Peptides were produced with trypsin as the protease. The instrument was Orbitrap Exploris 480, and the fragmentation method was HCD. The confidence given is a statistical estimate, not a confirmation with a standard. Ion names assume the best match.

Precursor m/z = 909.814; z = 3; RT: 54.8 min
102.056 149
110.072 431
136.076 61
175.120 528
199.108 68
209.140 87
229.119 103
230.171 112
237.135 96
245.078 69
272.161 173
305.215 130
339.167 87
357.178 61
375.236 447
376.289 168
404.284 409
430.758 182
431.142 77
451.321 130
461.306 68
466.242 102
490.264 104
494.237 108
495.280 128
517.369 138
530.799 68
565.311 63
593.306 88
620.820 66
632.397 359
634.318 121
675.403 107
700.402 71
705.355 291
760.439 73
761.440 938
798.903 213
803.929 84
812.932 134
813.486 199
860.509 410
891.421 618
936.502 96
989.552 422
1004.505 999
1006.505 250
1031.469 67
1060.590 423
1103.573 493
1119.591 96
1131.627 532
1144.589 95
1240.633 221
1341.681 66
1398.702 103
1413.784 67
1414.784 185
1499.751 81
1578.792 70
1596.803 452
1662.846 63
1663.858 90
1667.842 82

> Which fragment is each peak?
y1 +R = 175.120, y6 = 634.318, y7 +A = 705.355, y9 +GE = 891.421, y10 +L = 1004.505, y11 +V = 1103.573, y12 +H = 1240.633, y12(2+) = 620.820, y13 +T = 1341.681, y14 +G = 1398.702, y15 +T = 1499.751, y16 +P = 1596.803, y16(2+) = 798.903, y17 +A = 1667.842, b1 +(tmtpro)-V = 404.284, b2 +L = 517.369, b3 +D = 632.397, b4 +E = 761.440, b5 +V = 860.509, b6 +E = 989.552, b7 +A = 1060.590, b8 +A = 1131.627, b13(2+) = 812.932, y10-17(2+) = 494.237, y16-18 = 1578.792, b13-18(2+) = 803.929, a1 = 376.289, PT internal = 199.108, HV-28 internal = 209.140, LD internal = 229.119, HV internal = 237.135, DE internal = 245.078, PTGT internal = 357.178, PTGTHV internal = 593.306, immonium E = 102.056, immonium H = 110.072, whole tag = 305.215

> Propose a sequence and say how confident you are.
(tmtpro)-VLDEVEAAPTGTHVLGEAGTSVDR (99%)

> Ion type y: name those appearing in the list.
y1, y6, y7, y9, y10, y11, y12, y13, y14, y15, y16 and y17.